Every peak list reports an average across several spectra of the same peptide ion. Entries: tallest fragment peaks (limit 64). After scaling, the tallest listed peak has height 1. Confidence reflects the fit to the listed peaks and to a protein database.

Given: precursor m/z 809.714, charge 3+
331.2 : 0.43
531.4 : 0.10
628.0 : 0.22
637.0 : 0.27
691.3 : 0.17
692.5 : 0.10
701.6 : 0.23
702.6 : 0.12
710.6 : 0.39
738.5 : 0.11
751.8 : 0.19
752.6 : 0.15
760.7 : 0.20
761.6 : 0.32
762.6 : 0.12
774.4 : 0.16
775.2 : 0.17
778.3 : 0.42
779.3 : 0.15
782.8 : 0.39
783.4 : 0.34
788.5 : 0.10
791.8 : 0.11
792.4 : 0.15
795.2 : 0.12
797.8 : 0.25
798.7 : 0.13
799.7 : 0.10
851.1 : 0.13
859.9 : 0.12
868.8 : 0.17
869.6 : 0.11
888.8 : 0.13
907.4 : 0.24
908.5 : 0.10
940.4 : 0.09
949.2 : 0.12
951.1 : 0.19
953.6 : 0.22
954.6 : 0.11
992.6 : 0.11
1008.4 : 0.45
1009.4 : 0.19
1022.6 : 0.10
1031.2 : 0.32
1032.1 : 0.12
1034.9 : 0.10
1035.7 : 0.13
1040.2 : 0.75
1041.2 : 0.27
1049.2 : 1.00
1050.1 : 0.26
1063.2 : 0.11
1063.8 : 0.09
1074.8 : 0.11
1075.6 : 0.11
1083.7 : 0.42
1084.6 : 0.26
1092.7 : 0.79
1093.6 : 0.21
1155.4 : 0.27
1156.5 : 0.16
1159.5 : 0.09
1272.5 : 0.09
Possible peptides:
- FHVGPYGDTGQLFTESC(cam)SISPK [99%]
Formula: C108H159N27O35S; Theoretical neutral mass: 2426.1213 Da; Matched intensity: 55%; Bonds covered: 12 of 21
Annotated peaks:
331.2 : 0.43 [y3]
531.4 : 0.10 [y5]
628.0 : 0.22 [?]
637.0 : 0.27 [b12 2+]
691.3 : 0.17 [y6]
692.5 : 0.10 [?]
701.6 : 0.23 [?]
702.6 : 0.12 [?]
710.6 : 0.39 [b13 2+]
738.5 : 0.11 [?]
751.8 : 0.19 [?]
752.6 : 0.15 [?]
760.7 : 0.20 [b14 2+ or y21 3+]
761.6 : 0.32 [?]
762.6 : 0.12 [?]
774.4 : 0.16 [?]
775.2 : 0.17 [?]
778.3 : 0.42 [y7]
779.3 : 0.15 [y7 M+1]
782.8 : 0.39 [?]
783.4 : 0.34 [?]
788.5 : 0.10 [?]
791.8 : 0.11 [?]
792.4 : 0.15 [?]
795.2 : 0.12 [?]
797.8 : 0.25 [?]
798.7 : 0.13 [?]
799.7 : 0.10 [?]
851.1 : 0.13 [?]
859.9 : 0.12 [?]
868.8 : 0.17 [b16 2+]
869.6 : 0.11 [?]
888.8 : 0.13 [?]
907.4 : 0.24 [y8]
908.5 : 0.10 [y8 M+1]
940.4 : 0.09 [?]
949.2 : 0.12 [b17 2+]
951.1 : 0.19 [?]
953.6 : 0.22 [?]
954.6 : 0.11 [?]
992.6 : 0.11 [b18 2+]
1008.4 : 0.45 [y9]
1009.4 : 0.19 [y9 M+1]
1022.6 : 0.10 [y19 2+]
1031.2 : 0.32 [b10]
1032.1 : 0.12 [b10 M+1]
1034.9 : 0.10 [?]
1035.7 : 0.13 [?]
1040.2 : 0.75 [b19-H2O 2+]
1041.2 : 0.27 [?]
1049.2 : 1.00 [b19 2+]
1050.1 : 0.26 [?]
1063.2 : 0.11 [?]
1063.8 : 0.09 [?]
1074.8 : 0.11 [?]
1075.6 : 0.11 [?]
1083.7 : 0.42 [b20-H2O 2+]
1084.6 : 0.26 [?]
1092.7 : 0.79 [b20 2+]
1093.6 : 0.21 [?]
1155.4 : 0.27 [y10]
1156.5 : 0.16 [y10 M+1]
1159.5 : 0.09 [b11]
1272.5 : 0.09 [b12]

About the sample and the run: The biological material was derived from Rattus norvegicus. Which fragmentation method? CID. Fragments were measured at unit resolution, so match them within 0.5 m/z.